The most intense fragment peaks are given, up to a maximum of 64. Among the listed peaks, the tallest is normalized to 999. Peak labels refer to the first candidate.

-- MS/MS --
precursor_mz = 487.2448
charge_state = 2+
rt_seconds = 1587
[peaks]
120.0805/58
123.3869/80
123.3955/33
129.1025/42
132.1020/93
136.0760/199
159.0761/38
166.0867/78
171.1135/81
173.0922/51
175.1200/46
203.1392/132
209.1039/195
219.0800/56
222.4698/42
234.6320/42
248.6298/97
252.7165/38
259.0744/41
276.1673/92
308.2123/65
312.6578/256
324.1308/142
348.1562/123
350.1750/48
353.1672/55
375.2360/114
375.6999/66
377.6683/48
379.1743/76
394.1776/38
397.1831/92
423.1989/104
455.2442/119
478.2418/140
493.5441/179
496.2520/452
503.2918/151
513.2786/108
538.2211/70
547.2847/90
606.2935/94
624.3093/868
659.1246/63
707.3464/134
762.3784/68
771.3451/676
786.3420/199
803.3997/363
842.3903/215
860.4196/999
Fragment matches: 132.1020 y1 +L | 203.1392 y2 +A | 350.1750 y3 +M(ox) | 209.1039 b2 +HA | 397.1831 b4 +ST | 496.2520 b5 +V | 248.6298 b5++ | 624.3093 b6 +Q | 312.6578 b6++ | 771.3451 b7 +M(ox) | 842.3903 b8 +A | 379.1743 b4-H2O | 707.3464 b7-CH4SO | 455.2442 parent-CH4SO++ | 159.0761 int(AS) | 219.0800 int(M(ox)A)
Call: HASTVQM(ox)AL
Est. probability: 99%
Mods: oxidation on M7
Share of listed intensity explained: 46%
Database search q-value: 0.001
Organism: Homo sapiens
Neutral mass: 972.475 Da

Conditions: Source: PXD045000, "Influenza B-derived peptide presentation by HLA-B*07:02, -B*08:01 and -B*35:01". The sample was obtained from Homo sapiens. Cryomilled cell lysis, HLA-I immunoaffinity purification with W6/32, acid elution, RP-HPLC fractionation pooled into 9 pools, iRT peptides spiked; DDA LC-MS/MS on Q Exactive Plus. The sample: strain: C1R.B*35:01; material: B-lymphoblastoid cells; genotype: transfected with HLA-B*35:01; treatment: uninfected; extract: HLA class I peptides immunopurified with W6/32 antibody; fraction: pool 6. Undigested sample; no protease applied.